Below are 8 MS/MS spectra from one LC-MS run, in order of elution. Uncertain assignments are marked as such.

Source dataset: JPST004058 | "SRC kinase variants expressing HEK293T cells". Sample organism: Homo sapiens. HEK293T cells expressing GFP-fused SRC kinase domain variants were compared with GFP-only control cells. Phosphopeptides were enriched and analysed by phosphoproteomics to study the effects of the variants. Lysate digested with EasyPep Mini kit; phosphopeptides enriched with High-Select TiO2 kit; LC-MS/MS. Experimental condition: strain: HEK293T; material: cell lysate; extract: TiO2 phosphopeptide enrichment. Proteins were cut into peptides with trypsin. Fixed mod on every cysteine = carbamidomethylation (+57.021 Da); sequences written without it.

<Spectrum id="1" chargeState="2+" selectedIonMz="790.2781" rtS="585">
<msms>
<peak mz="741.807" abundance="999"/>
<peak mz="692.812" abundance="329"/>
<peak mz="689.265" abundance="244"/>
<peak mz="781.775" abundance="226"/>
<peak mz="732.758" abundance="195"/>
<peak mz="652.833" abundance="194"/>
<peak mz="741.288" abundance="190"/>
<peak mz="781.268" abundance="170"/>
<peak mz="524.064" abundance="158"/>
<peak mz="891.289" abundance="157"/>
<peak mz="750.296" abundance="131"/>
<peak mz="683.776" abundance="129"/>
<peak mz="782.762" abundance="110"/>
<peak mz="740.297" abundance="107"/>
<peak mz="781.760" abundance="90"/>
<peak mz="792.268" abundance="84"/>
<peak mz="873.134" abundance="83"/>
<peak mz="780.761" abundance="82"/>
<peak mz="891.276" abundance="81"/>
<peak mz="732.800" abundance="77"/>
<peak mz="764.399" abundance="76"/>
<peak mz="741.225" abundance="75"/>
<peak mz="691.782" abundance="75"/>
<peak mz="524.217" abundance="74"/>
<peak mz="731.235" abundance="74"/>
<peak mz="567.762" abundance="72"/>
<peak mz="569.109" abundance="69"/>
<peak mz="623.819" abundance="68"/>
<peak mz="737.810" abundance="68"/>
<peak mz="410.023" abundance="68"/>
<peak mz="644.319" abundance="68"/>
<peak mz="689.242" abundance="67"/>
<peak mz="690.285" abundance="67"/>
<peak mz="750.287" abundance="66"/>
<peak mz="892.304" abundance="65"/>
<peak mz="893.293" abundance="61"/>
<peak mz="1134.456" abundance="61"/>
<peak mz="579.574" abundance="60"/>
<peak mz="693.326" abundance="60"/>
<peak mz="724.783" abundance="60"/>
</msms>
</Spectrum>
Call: DSY[Phospho]SSRDYPS[Phospho]SR [20%]; or DSYS[Phospho]SRDY[Phospho]PSSR [15%]; or DSY[Phospho]SSRDY[Phospho]PSSR [15%]; or DSY[Phospho]SSRDYPSS[Phospho]R [15%]
The site of the modification is ambiguous.
What each peak is for the first candidate: 524.217 y8^2, 683.776 y11-98^2, 689.242 y10^2, 689.265 y5, 732.758 y11^2, 741.288 precursor-98^2, 781.268 precursor-18^2, 781.760 precursor-17^2, 781.775 precursor-18^2+i, 891.289 b7, 1134.456 y9

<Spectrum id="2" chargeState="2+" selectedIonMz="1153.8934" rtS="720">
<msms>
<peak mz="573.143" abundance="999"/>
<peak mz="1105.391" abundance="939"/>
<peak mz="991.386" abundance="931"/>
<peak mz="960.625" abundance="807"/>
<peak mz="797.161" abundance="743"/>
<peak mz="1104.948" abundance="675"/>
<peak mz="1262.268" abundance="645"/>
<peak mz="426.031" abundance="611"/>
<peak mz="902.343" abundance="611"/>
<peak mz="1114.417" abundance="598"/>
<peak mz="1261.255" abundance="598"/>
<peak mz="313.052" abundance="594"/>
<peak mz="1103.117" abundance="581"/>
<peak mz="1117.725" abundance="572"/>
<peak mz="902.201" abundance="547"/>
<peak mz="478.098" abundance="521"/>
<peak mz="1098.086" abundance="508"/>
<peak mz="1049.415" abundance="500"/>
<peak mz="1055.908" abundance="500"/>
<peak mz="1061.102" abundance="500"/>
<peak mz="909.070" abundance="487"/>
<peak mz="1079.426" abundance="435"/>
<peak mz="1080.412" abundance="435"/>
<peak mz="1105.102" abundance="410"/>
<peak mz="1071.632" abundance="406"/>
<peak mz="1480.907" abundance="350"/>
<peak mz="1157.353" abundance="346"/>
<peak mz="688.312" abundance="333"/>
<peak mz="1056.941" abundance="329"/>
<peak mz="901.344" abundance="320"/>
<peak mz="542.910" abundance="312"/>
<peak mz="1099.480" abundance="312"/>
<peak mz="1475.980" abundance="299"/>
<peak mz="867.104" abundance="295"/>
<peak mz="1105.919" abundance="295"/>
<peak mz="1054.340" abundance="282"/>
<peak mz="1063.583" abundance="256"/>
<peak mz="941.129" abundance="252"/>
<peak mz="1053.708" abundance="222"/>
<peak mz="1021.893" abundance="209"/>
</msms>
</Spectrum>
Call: no peptide assigned

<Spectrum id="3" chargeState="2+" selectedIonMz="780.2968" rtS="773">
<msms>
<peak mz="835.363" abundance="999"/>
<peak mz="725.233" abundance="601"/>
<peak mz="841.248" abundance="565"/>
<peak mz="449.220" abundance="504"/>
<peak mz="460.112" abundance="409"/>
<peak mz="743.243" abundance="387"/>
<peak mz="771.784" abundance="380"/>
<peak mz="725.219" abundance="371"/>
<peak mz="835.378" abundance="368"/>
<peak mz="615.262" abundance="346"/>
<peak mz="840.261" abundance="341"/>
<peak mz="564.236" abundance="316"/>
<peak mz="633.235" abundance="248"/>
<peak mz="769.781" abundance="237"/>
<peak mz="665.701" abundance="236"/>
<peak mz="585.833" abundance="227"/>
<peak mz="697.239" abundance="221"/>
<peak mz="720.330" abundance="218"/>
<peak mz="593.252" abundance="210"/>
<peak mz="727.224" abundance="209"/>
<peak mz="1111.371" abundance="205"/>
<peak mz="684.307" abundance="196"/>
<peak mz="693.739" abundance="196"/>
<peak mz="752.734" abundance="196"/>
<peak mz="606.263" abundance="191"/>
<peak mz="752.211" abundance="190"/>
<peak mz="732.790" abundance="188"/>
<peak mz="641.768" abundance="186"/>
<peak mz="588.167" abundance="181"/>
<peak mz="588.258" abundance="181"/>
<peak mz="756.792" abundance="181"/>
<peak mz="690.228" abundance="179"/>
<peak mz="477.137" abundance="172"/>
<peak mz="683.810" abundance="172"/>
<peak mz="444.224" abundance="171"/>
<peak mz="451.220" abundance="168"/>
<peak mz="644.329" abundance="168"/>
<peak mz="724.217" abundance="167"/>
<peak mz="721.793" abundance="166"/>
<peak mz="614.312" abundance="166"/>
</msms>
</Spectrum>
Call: unknown

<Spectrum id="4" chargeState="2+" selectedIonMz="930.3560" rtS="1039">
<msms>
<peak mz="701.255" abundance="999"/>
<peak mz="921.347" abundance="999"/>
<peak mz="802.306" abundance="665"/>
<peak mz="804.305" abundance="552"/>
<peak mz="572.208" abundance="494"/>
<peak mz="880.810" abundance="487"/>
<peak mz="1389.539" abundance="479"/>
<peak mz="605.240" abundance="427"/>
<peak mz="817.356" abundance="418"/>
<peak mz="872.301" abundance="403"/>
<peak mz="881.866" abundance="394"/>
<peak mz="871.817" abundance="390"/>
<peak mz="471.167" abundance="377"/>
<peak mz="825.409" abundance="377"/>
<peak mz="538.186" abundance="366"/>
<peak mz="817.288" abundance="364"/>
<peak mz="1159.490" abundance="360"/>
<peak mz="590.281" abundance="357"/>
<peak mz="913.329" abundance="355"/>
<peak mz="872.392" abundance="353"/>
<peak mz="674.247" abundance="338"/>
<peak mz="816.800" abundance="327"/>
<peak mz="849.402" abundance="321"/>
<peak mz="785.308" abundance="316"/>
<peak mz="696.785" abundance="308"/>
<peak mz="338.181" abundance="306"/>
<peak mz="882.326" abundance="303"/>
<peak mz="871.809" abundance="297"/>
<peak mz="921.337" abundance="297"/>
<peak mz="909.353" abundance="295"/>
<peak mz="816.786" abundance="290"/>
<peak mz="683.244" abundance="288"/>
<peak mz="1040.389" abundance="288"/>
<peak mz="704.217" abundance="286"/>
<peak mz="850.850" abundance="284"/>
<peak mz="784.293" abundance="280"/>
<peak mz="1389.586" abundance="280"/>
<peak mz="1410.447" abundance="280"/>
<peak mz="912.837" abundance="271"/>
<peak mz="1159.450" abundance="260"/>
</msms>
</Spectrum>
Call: VQY[Phospho]TETEPY[Phospho]HNYR [90%]; or VQY[Phospho]TET[Phospho]EPYHNYR [5%]
The site of the modification is ambiguous.
What each peak is for the first candidate: 338.181 y2, 471.167 b3, 572.208 b4, 683.244 b5-18, 701.255 b5, 784.293 b6-18, 802.306 b6, 816.786 y11^2, 817.288 y11^2+i, 871.817 y12-18^2, 872.301 y12-17^2, 880.810 y12^2, 913.329 b7-18, 921.347 precursor-18^2, 1040.389 y7-18, 1159.450 y8, 1389.539 y10

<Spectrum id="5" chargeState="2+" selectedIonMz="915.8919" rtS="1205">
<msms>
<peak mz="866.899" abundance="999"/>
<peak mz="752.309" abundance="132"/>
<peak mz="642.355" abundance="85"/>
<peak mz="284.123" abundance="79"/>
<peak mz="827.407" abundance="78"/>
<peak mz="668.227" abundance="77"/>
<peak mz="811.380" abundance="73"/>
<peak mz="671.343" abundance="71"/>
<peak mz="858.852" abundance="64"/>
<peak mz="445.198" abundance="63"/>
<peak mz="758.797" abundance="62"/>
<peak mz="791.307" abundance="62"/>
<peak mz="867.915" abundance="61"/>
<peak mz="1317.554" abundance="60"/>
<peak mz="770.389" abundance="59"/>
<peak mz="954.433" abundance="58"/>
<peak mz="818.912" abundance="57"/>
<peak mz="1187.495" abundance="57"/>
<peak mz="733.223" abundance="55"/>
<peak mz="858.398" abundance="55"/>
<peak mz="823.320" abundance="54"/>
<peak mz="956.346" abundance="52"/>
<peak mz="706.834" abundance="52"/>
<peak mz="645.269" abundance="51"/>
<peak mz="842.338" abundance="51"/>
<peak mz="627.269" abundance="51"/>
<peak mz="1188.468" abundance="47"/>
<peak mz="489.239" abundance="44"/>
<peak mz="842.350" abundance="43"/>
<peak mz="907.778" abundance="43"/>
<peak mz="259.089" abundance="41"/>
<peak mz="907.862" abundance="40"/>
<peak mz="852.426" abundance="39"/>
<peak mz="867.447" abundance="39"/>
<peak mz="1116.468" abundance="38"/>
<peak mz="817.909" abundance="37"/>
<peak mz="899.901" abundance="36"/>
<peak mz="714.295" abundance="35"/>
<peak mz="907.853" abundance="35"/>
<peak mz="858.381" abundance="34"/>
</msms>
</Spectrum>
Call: unidentified

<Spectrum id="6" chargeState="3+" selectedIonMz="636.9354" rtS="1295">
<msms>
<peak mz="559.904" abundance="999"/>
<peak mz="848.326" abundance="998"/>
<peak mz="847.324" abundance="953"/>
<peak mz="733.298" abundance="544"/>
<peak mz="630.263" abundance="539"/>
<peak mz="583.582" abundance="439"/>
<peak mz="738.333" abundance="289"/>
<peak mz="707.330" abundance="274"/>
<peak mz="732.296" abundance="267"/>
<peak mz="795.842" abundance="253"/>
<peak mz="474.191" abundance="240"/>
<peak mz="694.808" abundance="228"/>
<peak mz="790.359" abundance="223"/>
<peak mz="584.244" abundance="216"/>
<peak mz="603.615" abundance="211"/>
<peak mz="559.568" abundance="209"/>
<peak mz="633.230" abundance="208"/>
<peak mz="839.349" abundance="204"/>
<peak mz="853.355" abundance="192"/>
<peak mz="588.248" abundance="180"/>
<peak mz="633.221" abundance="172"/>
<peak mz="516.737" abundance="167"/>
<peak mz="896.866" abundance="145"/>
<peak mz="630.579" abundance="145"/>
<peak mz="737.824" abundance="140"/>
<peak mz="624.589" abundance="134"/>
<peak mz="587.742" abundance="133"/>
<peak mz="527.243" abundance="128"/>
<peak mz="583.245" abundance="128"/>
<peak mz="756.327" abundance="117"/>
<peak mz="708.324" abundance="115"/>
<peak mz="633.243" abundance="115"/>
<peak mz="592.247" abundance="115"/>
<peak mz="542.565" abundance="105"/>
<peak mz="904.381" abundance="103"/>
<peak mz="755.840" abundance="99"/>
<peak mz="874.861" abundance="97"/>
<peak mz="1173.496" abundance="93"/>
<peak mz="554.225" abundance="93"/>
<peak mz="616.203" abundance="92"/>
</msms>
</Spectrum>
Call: NKASESSEQDYYSNMR [60%]
What each peak is: none

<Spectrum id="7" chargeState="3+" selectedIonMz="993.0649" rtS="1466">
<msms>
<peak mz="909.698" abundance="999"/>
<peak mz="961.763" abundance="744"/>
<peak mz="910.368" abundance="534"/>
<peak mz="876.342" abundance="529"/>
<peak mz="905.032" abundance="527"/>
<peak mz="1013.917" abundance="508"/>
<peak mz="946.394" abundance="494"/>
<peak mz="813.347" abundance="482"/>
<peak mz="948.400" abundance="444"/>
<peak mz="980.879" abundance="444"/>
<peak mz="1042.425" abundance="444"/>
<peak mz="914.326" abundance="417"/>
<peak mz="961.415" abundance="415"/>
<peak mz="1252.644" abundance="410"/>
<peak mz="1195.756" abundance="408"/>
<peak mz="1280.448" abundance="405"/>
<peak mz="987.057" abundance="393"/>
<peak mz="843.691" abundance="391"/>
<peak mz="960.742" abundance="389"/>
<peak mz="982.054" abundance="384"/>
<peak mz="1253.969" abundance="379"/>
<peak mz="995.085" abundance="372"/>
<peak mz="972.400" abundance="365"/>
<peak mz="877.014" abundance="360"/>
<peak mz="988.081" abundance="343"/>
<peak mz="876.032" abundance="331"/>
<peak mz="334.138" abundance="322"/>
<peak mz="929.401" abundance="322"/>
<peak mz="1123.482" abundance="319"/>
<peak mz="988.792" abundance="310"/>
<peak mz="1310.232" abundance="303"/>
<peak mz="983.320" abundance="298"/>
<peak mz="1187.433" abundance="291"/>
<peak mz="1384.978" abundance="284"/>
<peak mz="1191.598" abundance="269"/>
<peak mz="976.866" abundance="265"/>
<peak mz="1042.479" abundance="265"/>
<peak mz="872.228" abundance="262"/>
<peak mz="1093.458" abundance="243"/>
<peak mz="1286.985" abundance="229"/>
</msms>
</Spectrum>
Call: YSTPTY[Phospho]TGGQSESHVQS[Phospho]ASEDTVTER [20%]; or YSTPTY[Phospho]TGGQSESHVQSAS[Phospho]EDTVTER [10%]; or YST[Phospho]PTYTGGQSESHVQS[Phospho]ASEDTVTER [5%]; or YS[Phospho]TPTYTGGQSESHVQS[Phospho]ASEDTVTER [5%]
The site of the modification is ambiguous.
What each peak is for the first candidate: 334.138 b3-18, 813.347 y14^2, 909.698 y24^3, 972.400 b18-98^2, 976.866 b17-18^2, 987.057 precursor-18^3, 1013.917 y18^2, 1042.425 y19^2, 1286.985 b23^2

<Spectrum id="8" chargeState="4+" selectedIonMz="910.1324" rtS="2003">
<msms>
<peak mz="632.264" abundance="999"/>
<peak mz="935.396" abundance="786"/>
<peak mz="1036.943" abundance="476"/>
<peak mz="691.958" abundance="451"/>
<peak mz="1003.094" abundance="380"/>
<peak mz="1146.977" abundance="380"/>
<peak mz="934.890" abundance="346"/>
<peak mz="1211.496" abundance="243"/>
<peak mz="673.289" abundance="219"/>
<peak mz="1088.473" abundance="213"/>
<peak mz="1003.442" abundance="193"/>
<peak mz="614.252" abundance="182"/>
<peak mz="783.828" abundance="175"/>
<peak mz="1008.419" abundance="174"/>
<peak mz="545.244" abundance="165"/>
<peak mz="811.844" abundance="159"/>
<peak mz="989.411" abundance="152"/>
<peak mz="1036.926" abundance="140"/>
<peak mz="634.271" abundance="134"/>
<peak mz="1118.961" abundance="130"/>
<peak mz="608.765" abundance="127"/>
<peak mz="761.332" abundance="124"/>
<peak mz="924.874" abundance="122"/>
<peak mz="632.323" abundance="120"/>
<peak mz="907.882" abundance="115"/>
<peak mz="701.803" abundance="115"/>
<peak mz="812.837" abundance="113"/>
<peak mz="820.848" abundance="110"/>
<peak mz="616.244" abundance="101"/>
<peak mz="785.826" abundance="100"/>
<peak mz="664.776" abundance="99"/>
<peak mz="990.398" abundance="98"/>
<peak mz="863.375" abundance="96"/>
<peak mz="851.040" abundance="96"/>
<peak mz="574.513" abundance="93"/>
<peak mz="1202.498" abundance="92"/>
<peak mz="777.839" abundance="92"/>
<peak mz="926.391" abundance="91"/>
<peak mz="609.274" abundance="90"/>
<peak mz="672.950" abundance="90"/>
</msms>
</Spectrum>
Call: QGSGSSQPMEVQEGYGFGSGDDPY[Phospho]SSAEPHVSGVK [55%]
What each peak is: 614.252 b7-18, 632.264 b7, 926.391 y18-17^2, 934.890 y18^2, 989.411 b10, 1008.419 y19^2, 1036.926 y20^2, 1088.473 b11, 1146.977 y22^2, 1202.498 y23-18^2, 1211.496 y23^2